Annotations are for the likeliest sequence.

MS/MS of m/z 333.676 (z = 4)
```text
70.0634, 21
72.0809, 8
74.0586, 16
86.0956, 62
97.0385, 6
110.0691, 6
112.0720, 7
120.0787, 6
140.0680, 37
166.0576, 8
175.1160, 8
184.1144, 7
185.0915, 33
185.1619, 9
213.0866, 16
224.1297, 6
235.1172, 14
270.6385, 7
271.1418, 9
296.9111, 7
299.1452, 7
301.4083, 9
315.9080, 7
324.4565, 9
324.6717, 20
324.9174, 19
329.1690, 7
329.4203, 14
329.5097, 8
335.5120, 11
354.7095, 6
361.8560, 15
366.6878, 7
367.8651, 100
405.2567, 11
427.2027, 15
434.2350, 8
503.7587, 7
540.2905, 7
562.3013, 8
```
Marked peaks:
mz,ion
175.1160,y1 +R
427.2027,y3 +DH
540.2905,y4 +L
434.2350,y7++ +VVE
335.5120,y8+++ +H
367.8651,y9+++ +P
301.4083,y10++++ +T
213.0866,b2-H2O
329.1690,p-H2O++++
329.4203,p-NH3++++
235.1172,PH internal
70.0634,imm. P
72.0809,imm. V
74.0586,imm. T
86.0956,imm. L/I
110.0691,imm. H
Candidate sequences:
* ETPHVVELDHR [secure]
Mods: none
Theoretical neutral mass: 1330.6630 Da
Share of listed intensity explained: 55%
Bonds covered: 7 of 10
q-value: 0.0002
Observed mass: 1330.675 Da
Order not shown by the fragments: V5-E7, D9-H10

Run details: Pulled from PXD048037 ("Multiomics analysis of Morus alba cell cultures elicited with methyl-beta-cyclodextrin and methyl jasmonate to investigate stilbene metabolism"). The sample is from Morus alba. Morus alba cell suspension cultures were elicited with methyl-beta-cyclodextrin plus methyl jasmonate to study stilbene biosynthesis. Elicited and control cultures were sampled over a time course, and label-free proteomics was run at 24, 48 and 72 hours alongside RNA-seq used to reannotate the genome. Sample conditions: material: suspension culture cells; extract: total protein, phenol extraction, tryptic digest. The digest was prepared with trypsin. Instrument: 6550 iFunnel Q-TOF LC/MS (fragmentation by CID).